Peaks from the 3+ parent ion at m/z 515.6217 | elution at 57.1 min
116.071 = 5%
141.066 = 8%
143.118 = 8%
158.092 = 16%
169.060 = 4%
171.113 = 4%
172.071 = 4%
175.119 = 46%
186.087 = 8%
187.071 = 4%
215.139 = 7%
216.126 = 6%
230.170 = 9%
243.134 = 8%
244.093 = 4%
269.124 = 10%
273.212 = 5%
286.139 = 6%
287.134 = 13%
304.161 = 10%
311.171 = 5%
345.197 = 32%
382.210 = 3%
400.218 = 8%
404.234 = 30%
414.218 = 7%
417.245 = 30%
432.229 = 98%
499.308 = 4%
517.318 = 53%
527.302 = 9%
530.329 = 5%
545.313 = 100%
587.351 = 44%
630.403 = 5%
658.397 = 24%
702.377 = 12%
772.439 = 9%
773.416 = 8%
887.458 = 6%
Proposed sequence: (+229.16)-DSLINAN(+0.98)GLIER (prob. 0.50) / (+229.16)-DSLINAN(+0.98)GIIER (prob. 0.50)
The I/L forms fit the peaks equally well.
Observed mass: 1543.843 Da
Interpreted peaks for the first candidate: 545.313 is b3; 432.229 is b2; 517.318 is a3; 175.119 is y1; 587.351 is y5; 345.197 is b1; 404.234 is a2; 417.245 is y3; 658.397 is b4; 158.092 is y1-NH3; 287.134 is y2-NH3; 702.377 is y6; 304.161 is y2; 772.439 is b5; 230.170 is tag ion; 527.302 is b3-H2O; 243.134 is internal IE; 773.416 is y7; 186.087 is internal NA; 143.118 is internal GL-CO; 400.218 is y3-NH3; 414.218 is b2-H2O; 215.139 is internal IE-CO; 286.139 is internal N(+0.98)GL; 887.458 is y8; 530.329 is y4; 630.403 is a4; 187.071 is internal AN(+0.98); 244.093 is internal AN(+0.98)G; 171.113 is internal GL

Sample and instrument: Sample organism: Lathyrus oleraceus subsp. oleraceus. The sample: material: seed protein isolate. The digesting enzyme was trypsin. Instrument: Q Exactive; fragmentation: HCD.